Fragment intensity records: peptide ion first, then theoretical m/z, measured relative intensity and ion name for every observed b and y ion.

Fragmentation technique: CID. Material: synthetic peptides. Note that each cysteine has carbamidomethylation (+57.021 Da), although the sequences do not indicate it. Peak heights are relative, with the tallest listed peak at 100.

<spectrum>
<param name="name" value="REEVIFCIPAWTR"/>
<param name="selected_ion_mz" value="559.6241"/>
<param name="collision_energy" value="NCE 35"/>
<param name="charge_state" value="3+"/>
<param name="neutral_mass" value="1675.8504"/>
<peak_mz>175.1190 257.6346 267.1452 276.1666 286.1510 314.1767 315.6715 372.2136 387.7109 415.1936 452.2289 462.2459 467.7262 514.2620 524.2682 525.7631 533.2831 572.7946 582.3051 608.3132 627.3461 630.3358 696.3607 701.3528 743.4199 751.8766 760.8820 774.4145 903.4506 934.4451 1047.5292 1050.5189 1215.6190</peak_mz>
<relInt>1 1 1 2 1 1 45 5 3 1 4 7 17 2 49 9 5 1 1 3 11 100 1 4 9 2 1 4 3 12 15 1 1</relInt>
<ann>"y1" "b4^2+" "y4^2+" "y2" "b2" "b5^2+" "y5^2+" "y6^2+" "b6^2+" "b3" "y7^2+" "y3" "b7^2+" "b4" "b8^2+" "y8^2+" "y4" "b9^2+" "y9^2+" "b10^2+" "b5" "y5" "y11^2+" "b11^2+" "y6" "b12^2+" "y12^2+" "b6" "y7" "b7" "b8" "y8" "b10"</ann>
</spectrum>

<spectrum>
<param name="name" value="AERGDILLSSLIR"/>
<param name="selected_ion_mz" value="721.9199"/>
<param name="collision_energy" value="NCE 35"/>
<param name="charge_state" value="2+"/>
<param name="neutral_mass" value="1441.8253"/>
<peak_mz>201.0870 288.2030 357.1881 378.2060 401.2633 401.2871 414.2096 434.7480 478.2640 488.3191 515.3188 521.7800 529.2365 575.3511 578.3220 621.8801 642.3206 686.4014 688.4352 755.4046 801.5193 868.4887 914.6033 955.5208 1029.6302 1042.5527 1086.6517 1155.6368 1242.7528 1268.7208</peak_mz>
<relInt>1 2 11 1 5 5 3 4 2 7 2 2 70 25 2 100 9 6 29 13 32 16 90 7 19 9 37 18 1 25</relInt>
<ann>"b2" "y2" "b3" "b7^2+" "y7^2+" "y3" "b4" "b8^2+" "b9^2+" "y4" "y9^2+" "b10^2+" "b5" "y5" "b11^2+" "y11^2+" "b6" "y12^2+" "y6" "b7" "y7" "b8" "y8" "b9" "y9" "b10" "y10" "b11" "y11" "b12"</ann>
</spectrum>

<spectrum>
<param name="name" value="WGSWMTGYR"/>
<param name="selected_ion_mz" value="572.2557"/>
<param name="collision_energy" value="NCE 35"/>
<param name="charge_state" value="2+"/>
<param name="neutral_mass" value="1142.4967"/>
<peak_mz>175.1190 244.1080 314.1496 331.1401 338.1823 395.2037 407.1892 450.7053 479.2160 496.2514 517.2194 627.2919 648.2599 749.3076 806.3290 813.3712 900.4033 957.4247 969.3923</peak_mz>
<relInt>6 20 4 28 8 36 3 4 13 66 17 100 18 6 1 46 74 28 9</relInt>
<ann>"y1" "b2" "y5^2+" "b3" "y2" "y3" "y6^2+" "y7^2+" "y8^2+" "y4" "b4" "y5" "b5" "b6" "b7" "y6" "y7" "y8" "b8"</ann>
</spectrum>

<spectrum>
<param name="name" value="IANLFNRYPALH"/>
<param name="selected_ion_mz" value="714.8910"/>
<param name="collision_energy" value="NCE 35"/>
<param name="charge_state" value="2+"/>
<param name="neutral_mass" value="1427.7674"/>
<peak_mz>269.1608 299.1714 340.1979 412.2554 415.2376 435.7327 437.2507 496.7693 509.2669 545.2957 559.3239 565.8089 580.8142 600.3140 622.8304 637.3562 658.3489 673.3668 756.4152 829.4679 870.4581 992.5312 1017.5265 1089.5840 1130.6106 1160.6211 1244.6534 1273.7052 1315.6906</peak_mz>
<relInt>10 8 3 3 1 1 30 1 2 3 2 5 11 9 19 5 14 1 8 15 20 47 24 6 4 27 2 100 1</relInt>
<ann>"y2" "b3" "y3" "b4" "b7^2+" "y7^2+" "y4" "b8^2+" "y8^2+" "b9^2+" "b5" "y9^2+" "b10^2+" "y5" "y10^2+" "b11^2+" "y11^2+" "b6" "y6" "b7" "y7" "b8" "y8" "b9" "y9" "b10" "y10" "b11" "y11"</ann>
</spectrum>

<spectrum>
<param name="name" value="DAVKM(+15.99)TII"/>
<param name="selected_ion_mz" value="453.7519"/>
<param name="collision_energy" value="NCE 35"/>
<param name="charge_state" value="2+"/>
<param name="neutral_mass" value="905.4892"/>
<peak_mz>132.1019 187.0713 245.1860 281.1387 286.1397 311.1856 331.6625 346.2336 360.7198 388.2046 396.2384 414.2347 493.2690 561.2701 621.3640 662.3178 720.4324 775.4019 791.4695</peak_mz>
<relInt>9 9 4 1 10 1 4 1 5 80 2 1 1 3 21 18 11 100 1</relInt>
<ann>"y1" "b2" "y2" "b5^2+" "b3" "y5^2+" "b6^2+" "y3" "y6^2+" "b7^2+" "y7^2+" "b4" "y4" "b5" "y5" "b6" "y6" "b7" "y7"</ann>
</spectrum>

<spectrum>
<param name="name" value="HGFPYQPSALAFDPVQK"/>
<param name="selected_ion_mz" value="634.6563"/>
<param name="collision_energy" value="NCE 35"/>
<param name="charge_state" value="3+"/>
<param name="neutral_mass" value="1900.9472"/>
<peak_mz>195.0876 220.1080 236.1499 275.1714 301.6397 342.1561 365.6690 367.1976 374.2398 402.7162 414.1954 439.2088 457.7114 459.2582 471.2926 493.2299 494.7767 538.2928 549.7720 585.2905 586.3195 586.8192 602.2722 650.8484 658.8248 716.3383 730.3307 732.3801 733.3879 764.8646 780.9065 804.4250 814.3988 827.3835 854.4407 914.4155 917.5091 985.4526 988.5462 1075.5782 1098.5367 1169.5739 1172.6310 1300.6896 1316.6422 1431.6692</peak_mz>
<relInt>1 1 1 1 1 2 5 1 1 3 2 2 1 4 24 9 1 1 52 100 59 59 4 1 22 21 29 4 55 1 3 32 7 1 1 2 9 10 3 1 5 2 5 1 1 1</relInt>
<ann>"b2" "b4^2+" "y4^2+" "y2" "b5^2+" "b3" "b6^2+" "y6^2+" "y3" "y7^2+" "b7^2+" "b4" "b8^2+" "y8^2+" "y4" "b9^2+" "y9^2+" "y10^2+" "b10^2+" "b11^2+" "y5" "y11^2+" "b5" "y12^2+" "b12^2+" "b13^2+" "b6" "y13^2+" "y6" "b14^2+" "y14^2+" "y7" "b15^2+" "b7" "y15^2+" "b8" "y8" "b9" "y9" "y10" "b10" "b11" "y11" "y12" "b12" "b13"</ann>
</spectrum>

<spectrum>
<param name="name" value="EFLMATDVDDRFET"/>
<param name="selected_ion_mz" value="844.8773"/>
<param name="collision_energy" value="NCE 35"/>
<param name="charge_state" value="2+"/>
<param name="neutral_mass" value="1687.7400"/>
<peak_mz>249.1081 277.1183 390.2024 396.1765 441.2036 521.2429 549.2409 552.2776 592.2800 647.2926 650.2797 667.3046 693.3276 706.8218 720.8268 780.3560 782.3315 785.3481 808.3546 881.4000 907.4230 996.4269 1022.4500 1097.4746 1137.4768 1168.5117 1293.5780 1299.5521 1412.6362 1440.6464 1559.7046 1569.6890</peak_mz>
<relInt>3 6 7 2 4 5 1 3 13 11 3 7 7 12 9 10 29 100 22 10 7 19 7 25 4 24 12 12 1 11 1 1</relInt>
<ann>"y2" "b2" "b3" "y3" "y7^2+" "b4" "y9^2+" "y4" "b5" "b11^2+" "y11^2+" "y5" "b6" "y12^2+" "b12^2+" "y13^2+" "y6" "b13^2+" "b7" "y7" "b8" "y8" "b9" "y9" "b10" "y10" "b11" "y11" "y12" "b12" "y13" "b13"</ann>
</spectrum>

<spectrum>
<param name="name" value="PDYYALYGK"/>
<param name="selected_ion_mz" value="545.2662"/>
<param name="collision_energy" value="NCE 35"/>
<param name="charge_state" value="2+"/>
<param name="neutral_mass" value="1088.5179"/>
<peak_mz>204.1343 213.0870 276.1630 367.1976 376.1503 439.2263 480.2816 539.2136 551.3188 610.2507 714.3821 723.3348 877.4454 886.3981 943.4196 992.4724</peak_mz>
<relInt>7 31 4 30 27 17 20 20 23 10 58 17 100 8 12 42</relInt>
<ann>"y2" "b2" "y5^2+" "y3" "b3" "y7^2+" "y4" "b4" "y5" "b5" "y6" "b6" "y7" "b7" "b8" "y8"</ann>
</spectrum>